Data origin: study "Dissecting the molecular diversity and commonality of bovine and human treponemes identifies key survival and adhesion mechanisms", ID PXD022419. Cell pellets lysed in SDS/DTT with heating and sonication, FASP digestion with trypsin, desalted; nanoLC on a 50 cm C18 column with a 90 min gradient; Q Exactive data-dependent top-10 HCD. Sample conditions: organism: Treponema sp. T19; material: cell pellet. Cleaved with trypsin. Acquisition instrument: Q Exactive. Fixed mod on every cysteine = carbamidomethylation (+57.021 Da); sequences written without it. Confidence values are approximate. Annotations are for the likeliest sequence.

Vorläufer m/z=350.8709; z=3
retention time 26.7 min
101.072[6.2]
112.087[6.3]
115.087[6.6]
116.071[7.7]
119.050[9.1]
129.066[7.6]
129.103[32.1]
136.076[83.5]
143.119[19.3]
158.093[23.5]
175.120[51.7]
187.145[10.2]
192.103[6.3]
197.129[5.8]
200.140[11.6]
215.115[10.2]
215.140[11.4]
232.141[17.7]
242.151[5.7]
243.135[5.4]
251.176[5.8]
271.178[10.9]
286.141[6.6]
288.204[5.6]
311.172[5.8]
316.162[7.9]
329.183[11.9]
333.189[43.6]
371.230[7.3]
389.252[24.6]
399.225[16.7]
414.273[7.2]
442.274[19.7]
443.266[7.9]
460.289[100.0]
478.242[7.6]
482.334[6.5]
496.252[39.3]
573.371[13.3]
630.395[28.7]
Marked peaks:
175.120: y1
232.141: y2
333.189: y3
496.252: y4
200.140: b2
329.183: b3
158.093: y1-NH3
215.115: y2-NH3
316.162: y3-NH3
478.242: y4-H2O
311.172: b3-H2O
215.140: int. EL-CO
243.135: int. EL
371.230: int. KEL
112.087: Imm-R-NH3
136.076: Imm-Y
Top candidate: AKELIYTGR, 0.99
Elemental formula: C47H79N13O14
Monoisotopic mass: 1049.5869 Da
Explained intensity: 48%
Bonds covered: 6 of 8
Neutral mass: 1049.591 Da
Residues the ladder does not order: A1-K2